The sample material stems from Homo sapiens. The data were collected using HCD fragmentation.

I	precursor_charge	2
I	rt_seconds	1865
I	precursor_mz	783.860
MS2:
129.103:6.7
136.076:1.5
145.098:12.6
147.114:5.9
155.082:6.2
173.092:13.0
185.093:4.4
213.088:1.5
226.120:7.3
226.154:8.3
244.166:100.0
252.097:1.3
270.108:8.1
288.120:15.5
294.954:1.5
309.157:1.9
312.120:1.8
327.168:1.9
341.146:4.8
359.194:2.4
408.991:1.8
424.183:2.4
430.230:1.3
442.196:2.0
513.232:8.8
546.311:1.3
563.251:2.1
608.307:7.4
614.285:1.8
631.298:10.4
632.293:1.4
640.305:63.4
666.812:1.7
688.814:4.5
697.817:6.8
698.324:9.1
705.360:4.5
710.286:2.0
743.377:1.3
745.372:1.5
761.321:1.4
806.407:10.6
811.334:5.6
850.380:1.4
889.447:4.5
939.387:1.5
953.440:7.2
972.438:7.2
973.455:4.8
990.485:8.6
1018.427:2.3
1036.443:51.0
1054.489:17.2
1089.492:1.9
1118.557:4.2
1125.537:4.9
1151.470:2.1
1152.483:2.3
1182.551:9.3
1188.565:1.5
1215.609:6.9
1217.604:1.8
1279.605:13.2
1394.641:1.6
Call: TADPGATM(ox)TFQADPK 99%
Elemental formula: C66H103N17O25S | Intensity explained: 78% | Bonds covered: 12 of 14 | Precursor neutral mass: 1565.705 Da | Residues whose order the peaks leave open: T1-A2, F10-Q11
What each peak is: y1 (147.114), y2 (244.166), y3 (359.194), y4 (430.230), y6 (705.360), y7 (806.407), y8 (953.440), y9 (1054.489), y10 (1125.537), y11 (1182.551), y12 (1279.605), y12^2+ (640.305), y13 (1394.641), y13^2+ (697.817), b2 (173.092), b3 (288.120), b5 (442.196), b6 (513.232), b7 (614.285), b8 (761.321), y1-H2O (129.103), y2-H2O (226.154), y8-CH4SO (889.447), y11-CH4SO (1118.557), y12-CH4SO (1215.609), y12-CH4SO^2+ (608.307), y12-H2O^2+ (631.298), y13-H2O^2+ (688.814), b2-H2O (155.082), b3-H2O (270.108), b5-H2O (424.183), a2 (145.098), DP-CO internal (185.093), DP internal (213.088), PGA internal (226.120), PGAT internal (327.168), ADPG internal (341.146), y13^2+ M+1 (698.324)